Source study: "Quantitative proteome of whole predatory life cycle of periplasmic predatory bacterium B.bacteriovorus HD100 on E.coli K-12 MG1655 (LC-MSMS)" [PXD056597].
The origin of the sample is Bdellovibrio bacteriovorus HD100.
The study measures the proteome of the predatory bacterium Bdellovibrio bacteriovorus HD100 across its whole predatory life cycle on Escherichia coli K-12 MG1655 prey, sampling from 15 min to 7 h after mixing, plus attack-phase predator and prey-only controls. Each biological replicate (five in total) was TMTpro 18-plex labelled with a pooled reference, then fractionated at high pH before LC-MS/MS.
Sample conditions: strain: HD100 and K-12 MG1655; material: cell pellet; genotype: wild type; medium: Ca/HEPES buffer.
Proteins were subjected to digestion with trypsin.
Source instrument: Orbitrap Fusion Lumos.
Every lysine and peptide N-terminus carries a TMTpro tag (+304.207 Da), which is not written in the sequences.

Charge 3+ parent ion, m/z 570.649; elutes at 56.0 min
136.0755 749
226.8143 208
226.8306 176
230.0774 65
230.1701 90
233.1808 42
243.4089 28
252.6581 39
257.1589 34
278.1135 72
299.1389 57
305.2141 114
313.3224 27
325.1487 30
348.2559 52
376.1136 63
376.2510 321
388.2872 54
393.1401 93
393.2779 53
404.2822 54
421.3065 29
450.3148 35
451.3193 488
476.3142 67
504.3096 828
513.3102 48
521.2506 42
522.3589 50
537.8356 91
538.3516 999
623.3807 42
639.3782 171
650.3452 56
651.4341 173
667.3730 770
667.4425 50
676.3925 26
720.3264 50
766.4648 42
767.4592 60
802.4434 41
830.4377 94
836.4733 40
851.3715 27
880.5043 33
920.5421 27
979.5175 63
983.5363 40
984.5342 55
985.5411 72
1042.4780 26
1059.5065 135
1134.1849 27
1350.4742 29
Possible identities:
1) AQYYNDLSK (high, 99%)
Mods: only the fixed ones | Chemical formula: C65[13C]14H122N14[15N]4O23 | Intensity explained: 74% | Bonds covered: 8 of 8 | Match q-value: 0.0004 | Protein: Polysaccharide deacetylase-related protein (Bd0073, Q6MRK5) | Observed mass: 1708.925 Da | Residues the ladder does not order: none
Fragment ions:
immonium Y 136.0755
internal-ND 230.0774
internal-YN 278.1135
cleaved tag 305.2141
a1 348.2559
b1 376.2510
internal-YND 393.1401
y1 451.3193
a2 476.3142
b2 504.3096
y2 538.3516
a3 639.3782
b3-NH3 650.3452
y3 651.4341
b3 667.3730
y4 766.4648
a4 802.4434
b4 830.4377
y5 880.5043
b6-NH3 1042.4780
b6 1059.5065